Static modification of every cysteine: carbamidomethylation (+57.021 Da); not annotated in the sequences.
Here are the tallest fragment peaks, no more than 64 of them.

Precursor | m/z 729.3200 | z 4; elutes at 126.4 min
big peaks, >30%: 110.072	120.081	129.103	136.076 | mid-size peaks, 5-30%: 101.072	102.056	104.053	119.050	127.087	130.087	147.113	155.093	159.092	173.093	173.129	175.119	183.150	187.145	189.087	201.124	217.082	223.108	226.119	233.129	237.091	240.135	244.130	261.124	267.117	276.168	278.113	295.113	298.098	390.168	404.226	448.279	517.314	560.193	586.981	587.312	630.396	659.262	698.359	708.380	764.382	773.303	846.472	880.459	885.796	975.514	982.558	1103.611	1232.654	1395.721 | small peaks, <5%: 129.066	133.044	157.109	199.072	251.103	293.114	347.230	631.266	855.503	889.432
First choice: HCFDVNYN(deam)SSYMYEKESELIQTR
Conf.: fairly high, 90%
Runners-up: HCFDVNYNSSYMYEKESELIQTR with an M+1 precursor (very low, 5%)
Modifications: deamidation on N8
Precursor mass error: -2.6 ppm
Matched intensity: 61%
Backbone bonds with an ion: 14 of 22
Source protein: Zinc finger protein Aiolos (IKZF3, Q9UKT9)
Protein positions: 280-302
Protein's organism: Homo sapiens
Measured neutral mass: 2913.251 Da
Residues whose order the peaks leave open: H1-C2, F3-D4, Y7-M12, S17-E18
What each peak is, taking the likeliest candidate: 101.072 [imm(Q)], 102.056 [imm(E)], 104.053 [imm(M)], 110.072 [imm(H)], 120.081 [imm(F)], 133.044 [imm(C(cam))], 136.076 [imm(Y)], 157.109 [y1-H2O], 175.119 [y1], 189.087 [ES-CO internal], 199.072 [ES-H2O internal], 217.082 [ES internal], 223.108 [SY-CO internal], 251.103 [SY internal], 267.117 [YM-CO internal], 276.168 [y2], 278.113 [NY internal], 293.114 [YE internal], 295.113 [YM internal], 298.098 [b2], 404.226 [y3], 517.314 [y4], 560.193 [b4], 630.396 [y5], 631.266 [a5], 659.262 [b5], 698.359 [y11^2], 773.303 [b6], 846.472 [y7], 975.514 [y8], 1103.611 [y9], 1232.654 [y10], 1395.721 [y11]

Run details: The sample was prepared from Homo sapiens. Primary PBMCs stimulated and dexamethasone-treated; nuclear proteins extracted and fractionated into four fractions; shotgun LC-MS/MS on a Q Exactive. Sample details: material: peripheral blood mononuclear cells; treatment: inflammatory stimulation plus dexamethasone; extract: nuclear proteins; method: Q Exactive LC-MS/MS. Digestion: trypsin. Fragmentation was done with HCD.